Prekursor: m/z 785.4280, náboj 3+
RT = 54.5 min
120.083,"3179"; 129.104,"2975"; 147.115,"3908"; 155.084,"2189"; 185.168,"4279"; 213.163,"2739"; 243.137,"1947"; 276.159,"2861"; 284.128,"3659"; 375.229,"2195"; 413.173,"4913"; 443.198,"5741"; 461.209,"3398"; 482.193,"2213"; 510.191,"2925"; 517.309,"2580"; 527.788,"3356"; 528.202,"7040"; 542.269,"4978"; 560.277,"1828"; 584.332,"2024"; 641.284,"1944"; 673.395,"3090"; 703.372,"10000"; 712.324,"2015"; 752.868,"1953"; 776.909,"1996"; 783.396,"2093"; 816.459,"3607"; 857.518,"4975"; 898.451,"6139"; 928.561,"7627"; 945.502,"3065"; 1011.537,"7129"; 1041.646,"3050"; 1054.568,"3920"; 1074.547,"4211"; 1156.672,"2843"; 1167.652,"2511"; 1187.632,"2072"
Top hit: VIGNKPASGTEILEELGEEQLK
ID confidence: 0.90
Next best: n/a
PTMs: none | Elemental formula: C102H172N26O37 | Precursor error: +10.4 ppm | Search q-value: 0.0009 | Organism: Brochothrix thermosphacta | Measured neutral mass: 2353.262 Da
Peak identities:
y1+ 147.115
y4+ 517.309
y6+ 703.372
y7+ 816.459
y8+ 945.502
y9+ 1074.547
y10+ 1187.632
b2+ 213.163
b11+ 1054.568
b11++ 527.788
b12+ 1167.652
b12++ 584.332
y1-H2O+ 129.104
a2+ 185.168

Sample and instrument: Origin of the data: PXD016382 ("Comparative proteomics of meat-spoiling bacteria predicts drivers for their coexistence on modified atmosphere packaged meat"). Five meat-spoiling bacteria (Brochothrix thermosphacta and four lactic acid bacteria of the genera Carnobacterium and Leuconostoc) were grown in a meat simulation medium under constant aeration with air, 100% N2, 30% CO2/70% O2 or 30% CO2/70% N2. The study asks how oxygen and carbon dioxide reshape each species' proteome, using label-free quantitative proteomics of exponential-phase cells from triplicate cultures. Experimental condition: material: bacterial cells; medium: meat simulation medium; time: exponential growth phase. Proteins were cut into peptides with trypsin. The mass spectrometer used was Q Exactive HF-X, with HCD as the fragmentation method.